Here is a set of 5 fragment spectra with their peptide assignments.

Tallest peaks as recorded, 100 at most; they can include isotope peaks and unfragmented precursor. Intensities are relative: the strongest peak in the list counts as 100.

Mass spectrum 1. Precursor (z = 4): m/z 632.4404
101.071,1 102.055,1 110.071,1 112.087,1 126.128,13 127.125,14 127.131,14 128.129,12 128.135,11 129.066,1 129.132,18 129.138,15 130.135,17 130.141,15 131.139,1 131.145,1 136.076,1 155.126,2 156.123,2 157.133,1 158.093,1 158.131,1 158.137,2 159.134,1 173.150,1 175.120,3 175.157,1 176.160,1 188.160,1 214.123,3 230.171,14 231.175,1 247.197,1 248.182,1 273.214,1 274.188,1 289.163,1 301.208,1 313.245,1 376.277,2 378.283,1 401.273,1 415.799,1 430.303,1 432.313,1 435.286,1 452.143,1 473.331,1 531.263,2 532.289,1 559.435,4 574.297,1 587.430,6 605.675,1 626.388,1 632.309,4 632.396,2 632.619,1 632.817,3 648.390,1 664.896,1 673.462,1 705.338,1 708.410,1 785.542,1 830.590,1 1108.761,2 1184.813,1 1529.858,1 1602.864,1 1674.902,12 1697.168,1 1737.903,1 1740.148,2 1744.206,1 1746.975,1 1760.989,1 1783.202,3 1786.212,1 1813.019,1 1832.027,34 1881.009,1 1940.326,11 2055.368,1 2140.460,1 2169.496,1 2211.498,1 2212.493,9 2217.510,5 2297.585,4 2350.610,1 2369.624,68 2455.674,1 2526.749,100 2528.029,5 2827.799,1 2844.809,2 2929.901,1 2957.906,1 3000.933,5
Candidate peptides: {"[+229.1629]-K[+229.1629]PVGAAK[+229.1629]K[+229.1629]PK[+229.1629]K[+229.1629]": "90%"}
Modified residues: a TMT 6/10/11-plex tag on the N-terminus, a TMT 6/10/11-plex tag on K1, a TMT 6/10/11-plex tag on K7, a TMT 6/10/11-plex tag on K8, a TMT 6/10/11-plex tag on K10 and a TMT 6/10/11-plex tag on K11
Formula: C101[13C]24H218N22[15N]6O24
Bond coverage: 4 of 10
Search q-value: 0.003
Order taken from the database: P2-V3, G4-K8, P9-K10
Matched peaks: {"376.28": "y1", "830.59": "y3", "415.80": "y3^2", "1744.21": "y8", "1940.33": "y10", "587.43": "b1", "1697.17": "b8", "559.44": "a1", "2526.75": "precursor", "230.17": "cleaved tag", "126.13": "tag reporter", "127.13": "tag reporter", "127.13": "tag reporter", "128.13": "tag reporter", "128.14": "tag reporter", "129.13": "tag reporter", "129.14": "tag reporter", "130.14": "tag reporter", "130.14": "tag reporter", "131.14": "tag reporter", "131.15": "tag reporter", "231.18": "cleaved tag isotope"}

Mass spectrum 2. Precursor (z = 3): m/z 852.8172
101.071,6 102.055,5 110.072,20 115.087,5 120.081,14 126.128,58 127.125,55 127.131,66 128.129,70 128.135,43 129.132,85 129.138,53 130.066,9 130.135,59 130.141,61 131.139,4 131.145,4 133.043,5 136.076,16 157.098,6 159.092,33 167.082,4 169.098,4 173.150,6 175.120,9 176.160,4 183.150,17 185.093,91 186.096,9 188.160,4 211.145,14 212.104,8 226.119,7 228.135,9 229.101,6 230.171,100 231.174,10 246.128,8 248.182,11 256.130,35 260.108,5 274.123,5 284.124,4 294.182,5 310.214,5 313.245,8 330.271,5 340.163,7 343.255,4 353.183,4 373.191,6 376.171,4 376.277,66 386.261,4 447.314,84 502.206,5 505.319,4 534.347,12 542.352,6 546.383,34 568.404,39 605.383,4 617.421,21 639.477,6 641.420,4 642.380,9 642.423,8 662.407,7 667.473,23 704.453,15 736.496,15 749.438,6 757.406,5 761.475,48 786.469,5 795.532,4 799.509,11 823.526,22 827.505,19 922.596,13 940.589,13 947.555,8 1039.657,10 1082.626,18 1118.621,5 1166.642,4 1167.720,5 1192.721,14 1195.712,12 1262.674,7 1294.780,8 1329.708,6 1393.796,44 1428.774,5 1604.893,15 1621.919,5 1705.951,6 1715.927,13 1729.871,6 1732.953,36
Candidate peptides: {"[+42.0106]-AAAPLK[+229.1629]VC[+57.0215]IVGSGNWGSAVAK[+229.1629]": "99%"}
Modified residues: acetylation on the N-terminus, a TMT 6/10/11-plex tag on K6, carbamidomethylation on C8 and a TMT 6/10/11-plex tag on K21
Formula: C109[13C]8H192N28[15N]2O31S
Bond coverage: 16 of 20
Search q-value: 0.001
Order taken from the database: A1-A2, L5-K6, G11-S12, G13-N14
Matched peaks: {"376.28": "y1", "447.31": "y2", "546.38": "y3", "617.42": "y4", "704.45": "y5", "761.48": "y6", "947.56": "y7", "1118.62": "y9", "1262.67": "y11", "185.09": "b2", "256.13": "b3", "353.18": "b4", "823.53": "b6", "922.60": "b7", "1082.63": "b8", "1195.71": "b9", "1294.78": "b10", "1715.93": "y15-H2O", "167.08": "b2-H2O", "157.10": "a2", "228.14": "a3", "795.53": "a6", "1167.72": "a9", "169.10": "int(AP)", "183.15": "int(PL-CO)", "211.15": "int(PL)", "246.13": "int(C[+57.0215]I-CO)", "260.11": "int(VC[+57.0215])", "274.12": "int(C[+57.0215]I)", "373.19": "int(VC[+57.0215]I)", "568.40": "int(PLK[+229.1629])", "667.47": "int(PLK[+229.1629]V)", "827.51": "int(PLK[+229.1629]VC[+57.0215])", "940.59": "int(PLK[+229.1629]VC[+57.0215]I)", "133.04": "Imm-C(cam)", "159.09": "Imm-W", "230.17": "cleaved tag", "126.13": "tag reporter", "127.13": "tag reporter", "127.13": "tag reporter", "128.13": "tag reporter", "128.14": "tag reporter", "129.13": "tag reporter", "129.14": "tag reporter", "130.14": "tag reporter", "130.14": "tag reporter", "131.14": "tag reporter", "131.15": "tag reporter", "186.10": "b2 isotope", "231.17": "cleaved tag isotope"}

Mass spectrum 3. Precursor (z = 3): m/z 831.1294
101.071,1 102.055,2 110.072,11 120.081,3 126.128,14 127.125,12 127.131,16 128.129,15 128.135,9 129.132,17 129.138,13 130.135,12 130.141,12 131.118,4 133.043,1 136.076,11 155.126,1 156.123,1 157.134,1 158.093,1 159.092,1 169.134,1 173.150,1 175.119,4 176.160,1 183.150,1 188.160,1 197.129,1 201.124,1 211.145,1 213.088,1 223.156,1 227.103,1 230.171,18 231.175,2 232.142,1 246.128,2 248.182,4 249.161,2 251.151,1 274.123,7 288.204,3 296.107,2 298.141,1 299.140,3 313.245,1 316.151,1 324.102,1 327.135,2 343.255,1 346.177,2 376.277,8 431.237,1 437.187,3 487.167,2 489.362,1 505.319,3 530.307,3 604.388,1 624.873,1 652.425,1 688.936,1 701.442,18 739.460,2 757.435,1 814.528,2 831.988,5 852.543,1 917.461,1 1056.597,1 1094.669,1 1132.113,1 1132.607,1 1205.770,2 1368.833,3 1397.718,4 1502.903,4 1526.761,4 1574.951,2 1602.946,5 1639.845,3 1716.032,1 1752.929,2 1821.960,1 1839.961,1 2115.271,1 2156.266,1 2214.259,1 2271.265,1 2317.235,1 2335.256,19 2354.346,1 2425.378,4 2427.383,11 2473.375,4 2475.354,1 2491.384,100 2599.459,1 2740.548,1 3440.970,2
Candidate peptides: {"[+229.1629]-SGYQMEK[+229.1629]DELLSYIK[+229.1629]": "90%"}
Modified residues: a TMT 6/10/11-plex tag on the N-terminus, a TMT 6/10/11-plex tag on K7 and a TMT 6/10/11-plex tag on K15
Formula: C104[13C]12H186N21[15N]3O33S
Bond coverage: 7 of 14
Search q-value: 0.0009
Order taken from the database: S1-D8
Matched peaks: {"376.28": "y1", "489.36": "y2", "652.43": "y3", "739.46": "y4", "852.54": "y5", "1094.67": "y7", "1397.72": "b8", "1526.76": "b9", "1639.85": "b10", "1752.93": "b11", "1839.96": "b12", "1821.96": "b12-H2O", "2491.38": "precursor", "101.07": "Imm-Q", "102.06": "Imm-E", "136.08": "Imm-Y", "230.17": "cleaved tag", "126.13": "tag reporter", "127.13": "tag reporter", "127.13": "tag reporter", "128.13": "tag reporter", "128.14": "tag reporter", "129.13": "tag reporter", "129.14": "tag reporter", "130.14": "tag reporter", "130.14": "tag reporter", "231.18": "cleaved tag isotope"}

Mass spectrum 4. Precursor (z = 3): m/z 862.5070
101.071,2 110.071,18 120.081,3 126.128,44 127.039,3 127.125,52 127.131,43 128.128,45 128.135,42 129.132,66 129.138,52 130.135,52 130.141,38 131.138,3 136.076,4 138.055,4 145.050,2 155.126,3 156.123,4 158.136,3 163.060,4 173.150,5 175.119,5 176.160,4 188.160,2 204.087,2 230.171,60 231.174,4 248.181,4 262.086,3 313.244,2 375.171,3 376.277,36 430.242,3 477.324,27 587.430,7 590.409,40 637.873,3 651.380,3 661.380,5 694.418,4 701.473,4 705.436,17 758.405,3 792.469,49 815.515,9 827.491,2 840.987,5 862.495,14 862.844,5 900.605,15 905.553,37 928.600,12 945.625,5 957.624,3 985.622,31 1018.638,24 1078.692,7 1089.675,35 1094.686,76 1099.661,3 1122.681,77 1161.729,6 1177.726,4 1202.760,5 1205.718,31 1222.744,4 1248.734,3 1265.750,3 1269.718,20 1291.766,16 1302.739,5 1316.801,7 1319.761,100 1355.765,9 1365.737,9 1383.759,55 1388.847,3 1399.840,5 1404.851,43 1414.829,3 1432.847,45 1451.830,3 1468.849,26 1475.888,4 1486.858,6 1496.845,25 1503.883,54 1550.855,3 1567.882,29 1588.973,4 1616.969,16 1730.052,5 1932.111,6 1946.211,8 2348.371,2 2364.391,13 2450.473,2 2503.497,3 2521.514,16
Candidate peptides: {"[+229.1629]-K[+229.1629]NGGLGHM[+15.9949]NIALLSDLTK[+229.1629]": "99%"}
Modified residues: a TMT 6/10/11-plex tag on the N-terminus, a TMT 6/10/11-plex tag on K1, oxidation on M8 and a TMT 6/10/11-plex tag on K18
Formula: C105[13C]12H200N27[15N]3O32S
Bond coverage: 16 of 17
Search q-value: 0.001
Order taken from the database: none
Matched peaks: {"376.28": "y1", "477.32": "y2", "590.41": "y3", "705.44": "y4", "792.47": "y5", "905.55": "y6", "1018.64": "y7", "1089.68": "y8", "1202.76": "y9", "1316.80": "y10", "587.43": "b1", "701.47": "b2", "815.52": "b4", "928.60": "b5", "985.62": "b6", "1122.68": "b7", "1269.72": "b8", "1383.76": "b9", "1496.85": "b10", "1567.88": "b11", "840.99": "b12^2", "1399.84": "y11-CH4SO", "1205.72": "b8-CH4SO", "1319.76": "b9-CH4SO", "1432.85": "b10-CH4SO", "1503.88": "b11-CH4SO", "1550.86": "b11-NH3", "1616.97": "b12-CH4SO", "1730.05": "b13-CH4SO", "1932.11": "b15-CH4SO", "900.61": "a5", "957.62": "a6", "1094.69": "a7", "1355.77": "a9", "1468.85": "a10", "262.09": "int(M[+15.9949]N)", "375.17": "int(M[+15.9949]NI)", "110.07": "Imm-H", "230.17": "cleaved tag", "126.13": "tag reporter", "127.13": "tag reporter", "127.13": "tag reporter", "128.13": "tag reporter", "128.14": "tag reporter", "129.13": "tag reporter", "129.14": "tag reporter", "130.14": "tag reporter", "130.14": "tag reporter", "131.14": "tag reporter", "231.17": "cleaved tag isotope"}

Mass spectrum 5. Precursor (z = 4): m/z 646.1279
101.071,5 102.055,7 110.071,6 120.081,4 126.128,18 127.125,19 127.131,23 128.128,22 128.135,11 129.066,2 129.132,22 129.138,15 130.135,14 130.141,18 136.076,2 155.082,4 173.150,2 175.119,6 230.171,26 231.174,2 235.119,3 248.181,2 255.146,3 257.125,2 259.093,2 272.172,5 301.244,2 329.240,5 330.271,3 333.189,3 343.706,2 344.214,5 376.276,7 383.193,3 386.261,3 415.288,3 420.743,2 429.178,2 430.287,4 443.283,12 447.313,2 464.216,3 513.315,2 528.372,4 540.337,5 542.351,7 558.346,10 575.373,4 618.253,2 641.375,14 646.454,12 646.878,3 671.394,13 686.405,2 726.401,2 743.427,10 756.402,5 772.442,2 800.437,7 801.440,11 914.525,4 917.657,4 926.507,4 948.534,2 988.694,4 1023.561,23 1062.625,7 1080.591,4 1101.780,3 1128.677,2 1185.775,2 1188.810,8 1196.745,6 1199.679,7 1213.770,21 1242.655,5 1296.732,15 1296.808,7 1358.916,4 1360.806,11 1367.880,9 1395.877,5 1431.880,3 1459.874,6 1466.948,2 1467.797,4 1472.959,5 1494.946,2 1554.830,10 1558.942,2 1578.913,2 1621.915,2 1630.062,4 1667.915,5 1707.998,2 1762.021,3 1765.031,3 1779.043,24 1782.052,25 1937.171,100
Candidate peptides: {"[+229.1629]-VTQQGLK[+229.1629]M[+15.9949]VVPGLDGAQIPR": "99%"}
Modified residues: a TMT 6/10/11-plex tag on the N-terminus, a TMT 6/10/11-plex tag on K7 and oxidation on M8
Formula: C108[13C]8H199N29[15N]2O32S
Bond coverage: 15 of 19
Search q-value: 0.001
Order taken from the database: L6-K7, G12-L13, G15-A16, Q17-I18
Matched peaks: {"175.12": "y1", "272.17": "y2", "513.32": "y4", "641.38": "y6", "756.40": "y7", "926.51": "y9", "1023.56": "y10", "329.24": "b1", "430.29": "b2", "558.35": "b3", "686.41": "b4", "743.43": "b5", "1213.77": "b7", "1360.81": "b8", "1459.87": "b9", "1558.94": "b10", "255.15": "y2-NH3", "540.34": "b3-H2O", "726.40": "b5-NH3", "1196.75": "b7-NH3", "1296.81": "b8-CH4SO", "1395.88": "b9-CH4SO", "1494.95": "b10-CH4SO", "301.24": "a1", "1185.78": "a7", "1431.88": "a9", "257.13": "int(GAQ)", "383.19": "int(PGLD)", "528.37": "int(GLK[+229.1629])", "101.07": "Imm-Q", "230.17": "cleaved tag", "126.13": "tag reporter", "127.13": "tag reporter", "127.13": "tag reporter", "128.13": "tag reporter", "128.14": "tag reporter", "129.13": "tag reporter", "129.14": "tag reporter", "130.14": "tag reporter", "130.14": "tag reporter", "231.17": "cleaved tag isotope"}

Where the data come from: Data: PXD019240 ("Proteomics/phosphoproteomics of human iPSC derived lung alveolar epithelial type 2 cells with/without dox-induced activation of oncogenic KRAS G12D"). Derived from Homo sapiens. The protein sample was treated with trypsin for digestion. Acquired on Q Exactive HF-X. The peak lists were processed by MaxQuant, which moves fragments of known charge to their 1+ m/z.